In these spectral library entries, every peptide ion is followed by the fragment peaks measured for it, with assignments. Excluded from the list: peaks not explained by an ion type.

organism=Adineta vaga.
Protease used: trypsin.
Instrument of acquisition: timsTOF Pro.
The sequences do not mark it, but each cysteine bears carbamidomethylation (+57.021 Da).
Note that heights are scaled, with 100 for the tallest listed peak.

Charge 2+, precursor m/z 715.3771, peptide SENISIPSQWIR
217.082 (2) (b2)
288.203 (3) (y2)
313.117 (2) (b3-H2O)
331.125 (25) (b3)
444.208 (5) (b4)
474.285 (6) (y3)
513.231 (16) (b5-H2O)
514.215 (4) (b5-NH3)
531.242 (7) (b5)
598.325 (3) (y10-H2O++)
602.347 (2) (y4)
626.314 (11) (b6-H2O)
644.324 (4) (b6)
689.371 (5) (y5)
706.367 (2) (precursor-H2O++)
706.854 (2) (precursor-NH3++)
768.407 (2) (y6-H2O)
769.407 (3) (y6-NH3)
786.426 (100) (y6)
899.514 (13) (y7)
986.542 (44) (y8)
1099.629 (5) (y9)
Probability: 0.99

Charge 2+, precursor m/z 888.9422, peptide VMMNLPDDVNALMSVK
203.124 (4) (a2)
231.116 (3) (b2)
246.092 (8) (internal MN)
333.214 (9) (y3)
359.178 (10) (internal MNL)
362.160 (9) (b3)
377.132 (14) (internal MMN)
448.209 (4) (a4)
459.173 (9) (b4-NH3)
464.254 (10) (y4)
476.201 (28) (b4)
490.218 (23) (internal MMNL)
541.228 (3) (internal PDDVN)
561.291 (31) (a5)
572.259 (12) (b5-NH3)
577.340 (7) (y5)
589.284 (59) (b5)
594.803 (18) (y11++)
651.342 (6) (y12++)
651.841 (8) (y12++ isotope)
762.422 (14) (y7)
773.883 (10) (y14++)
839.408 (5) (y15++)
861.488 (6) (y8)
879.930 (3) (precursor-H2O++)
880.432 (8) (precursor-NH3++)
880.926 (13) (precursor-NH3++ isotope)
976.517 (4) (y9)
1091.542 (6) (y10)
1188.594 (100) (y11)
1301.679 (12) (y12)
1415.720 (5) (y13)
1416.722 (5) (y13 isotope)
Probability: 0.99

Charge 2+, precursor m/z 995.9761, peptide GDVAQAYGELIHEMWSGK
272.126 (27) (b3)
291.166 (23) (y3)
343.160 (44) (b4)
414.199 (19) (internal DVAQ)
471.219 (48) (b5)
477.248 (38) (y4)
514.262 (10) (a6)
524.248 (11) (b6-H2O)
542.258 (55) (b6)
608.288 (26) (y5)
688.298 (9) (b7-NH3)
705.319 (56) (b7)
719.317 (9) (y6-H2O)
737.329 (43) (y6)
816.380 (19) (y14-NH3++)
824.896 (17) (y14++)
860.413 (29) (y15++)
874.383 (100) (y7)
891.393 (18) (b9)
909.943 (48) (y16++)
987.471 (44) (y8)
1004.473 (16) (b10)
1100.545 (28) (y9)
1117.565 (21) (b11)
1229.602 (11) (y10)
1286.618 (38) (y11)
1449.688 (23) (y12)
1520.717 (10) (y13)
Probability: 0.99

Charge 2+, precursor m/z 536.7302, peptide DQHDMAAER
364.129 (11) (b3-NH3)
375.199 (12) (y3)
381.155 (10) (b3)
406.180 (5) (y7-H2O++)
415.187 (32) (y7++)
446.236 (12) (y4)
470.212 (5) (y8-H2O++)
470.709 (32) (y8-NH3++)
479.214 (5) (y8++)
496.176 (18) (b4)
528.220 (5) (precursor-NH3++)
577.279 (50) (y5)
627.221 (4) (b5)
674.293 (4) (y6-H2O)
675.276 (7) (y6-NH3)
692.307 (100) (y6)
698.263 (5) (b6)
829.365 (33) (y7)
Probability: 0.99